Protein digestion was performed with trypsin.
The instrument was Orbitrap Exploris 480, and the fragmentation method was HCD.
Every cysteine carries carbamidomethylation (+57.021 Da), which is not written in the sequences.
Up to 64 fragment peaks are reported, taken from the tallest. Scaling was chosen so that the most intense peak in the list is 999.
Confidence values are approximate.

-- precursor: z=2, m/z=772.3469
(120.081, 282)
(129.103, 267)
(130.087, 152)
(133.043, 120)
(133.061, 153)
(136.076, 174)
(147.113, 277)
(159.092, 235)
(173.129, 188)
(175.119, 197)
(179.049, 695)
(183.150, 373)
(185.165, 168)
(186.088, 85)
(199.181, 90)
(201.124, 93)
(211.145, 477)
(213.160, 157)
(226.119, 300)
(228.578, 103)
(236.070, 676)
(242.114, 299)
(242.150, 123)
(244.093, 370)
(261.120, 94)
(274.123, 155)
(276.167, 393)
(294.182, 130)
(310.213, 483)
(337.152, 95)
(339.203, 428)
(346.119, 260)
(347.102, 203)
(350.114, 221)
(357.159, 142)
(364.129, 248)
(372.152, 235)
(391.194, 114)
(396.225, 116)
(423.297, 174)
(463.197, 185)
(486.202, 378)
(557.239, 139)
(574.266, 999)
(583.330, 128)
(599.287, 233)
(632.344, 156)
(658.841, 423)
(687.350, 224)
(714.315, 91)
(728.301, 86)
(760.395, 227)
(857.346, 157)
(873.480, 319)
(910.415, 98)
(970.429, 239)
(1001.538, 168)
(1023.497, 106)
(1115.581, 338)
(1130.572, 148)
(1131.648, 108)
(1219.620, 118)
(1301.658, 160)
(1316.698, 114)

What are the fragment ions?
m/z 179.049: y1
m/z 236.070: y2
m/z 364.129: y3
m/z 574.266: y5
m/z 687.350: y6
m/z 244.093: b2
m/z 372.152: b3
m/z 728.301: b6
m/z 857.346: b7
m/z 970.429: b8
m/z 346.119: y3-H2O
m/z 347.102: y3-NH3
m/z 557.239: y5-NH3
m/z 339.203: PLQ internal
m/z 357.159: PQM internal
m/z 396.225: PLQG internal
m/z 486.202: PQME internal
m/z 599.287: PQMEL internal
m/z 133.043: imm C(cam)

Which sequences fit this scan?
DQQPQMELPLQGC
Estimated confidence: secure
Runners-up: -

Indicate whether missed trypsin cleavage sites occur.
No missed cleavages.

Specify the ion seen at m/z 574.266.
m/z 574.266 is y5: the last 5 residues (PLQGC), charge 1+.

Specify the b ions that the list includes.
b2, b3, b6, b7 and b8.